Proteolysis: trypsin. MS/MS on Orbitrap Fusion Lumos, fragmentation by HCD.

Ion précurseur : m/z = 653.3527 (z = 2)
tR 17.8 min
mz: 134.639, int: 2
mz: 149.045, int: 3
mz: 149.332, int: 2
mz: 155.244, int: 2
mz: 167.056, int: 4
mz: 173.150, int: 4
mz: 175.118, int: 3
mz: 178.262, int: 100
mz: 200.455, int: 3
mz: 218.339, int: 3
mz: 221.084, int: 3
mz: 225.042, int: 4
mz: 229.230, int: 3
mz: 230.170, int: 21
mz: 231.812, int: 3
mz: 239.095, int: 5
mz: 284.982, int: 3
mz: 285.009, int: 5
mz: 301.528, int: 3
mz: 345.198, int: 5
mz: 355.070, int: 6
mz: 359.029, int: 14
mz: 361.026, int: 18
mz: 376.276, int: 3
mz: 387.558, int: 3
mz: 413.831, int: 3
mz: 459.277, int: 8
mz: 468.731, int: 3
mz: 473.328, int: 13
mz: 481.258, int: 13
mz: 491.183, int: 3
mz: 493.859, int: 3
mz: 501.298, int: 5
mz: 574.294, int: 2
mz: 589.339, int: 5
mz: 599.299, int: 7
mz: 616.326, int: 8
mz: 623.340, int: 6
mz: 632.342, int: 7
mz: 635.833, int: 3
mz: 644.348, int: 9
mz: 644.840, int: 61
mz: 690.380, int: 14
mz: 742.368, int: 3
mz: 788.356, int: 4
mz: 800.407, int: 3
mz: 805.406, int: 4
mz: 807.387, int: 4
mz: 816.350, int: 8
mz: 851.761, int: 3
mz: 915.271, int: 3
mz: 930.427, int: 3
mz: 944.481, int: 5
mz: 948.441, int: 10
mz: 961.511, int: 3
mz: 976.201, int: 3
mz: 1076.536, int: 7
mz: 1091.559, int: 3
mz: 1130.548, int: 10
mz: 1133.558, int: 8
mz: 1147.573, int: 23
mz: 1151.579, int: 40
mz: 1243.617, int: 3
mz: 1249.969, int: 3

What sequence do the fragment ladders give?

The precursor has m/z 653.3527 and charge 2+, which gives a neutral mass of 1304.691 Da.

y series, read from the C-terminus, starting from water plus a proton (19.018):
y1 376.276: +357.258 = K(+229.16)
y2 473.328: +97.052 = P
y4 690.380: +217.052 = a gap consistent with C(+57.02) + G
y5 805.406: +115.026 = D
y6 961.511: +156.105 = R
Intact peptide (MH+) less the final y ion: 344.19 = D with the terminal +229.16

b series | from N-terminus | start H+ (1.007):
b1 345.198: +344.191 = D with the terminal +229.16
b2 501.298: +156.100 = R
b3 616.326: +115.028 = D
b ion 930.427: +314.101 = an unread stretch
Last b ion to MH+ minus water: 357.26 = K(+229.16)

These steps get as far as (tmt)-DRD<gap 217.052>PK(tmt), leaving the gaps open.

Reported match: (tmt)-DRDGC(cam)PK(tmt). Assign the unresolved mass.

GC(cam) weighs 217.052, for the gap of 217.052.
Whole peptide: calculated 1304.691 Da, measured 1304.691.

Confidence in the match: 0.95
Peak labels:
376.276 → y1+
473.328 → y2+
690.380 → y4+
805.406 → y5+
961.511 → y6+
481.258 → y6++
345.198 → b1+
501.298 → b2+
616.326 → b3+
930.427 → b6+
944.481 → y6-NH3+
599.299 → b3-NH3+
816.350 → b5-NH3+
644.348 → parent-H2O++
644.840 → parent-NH3++
230.170 → cleaved tag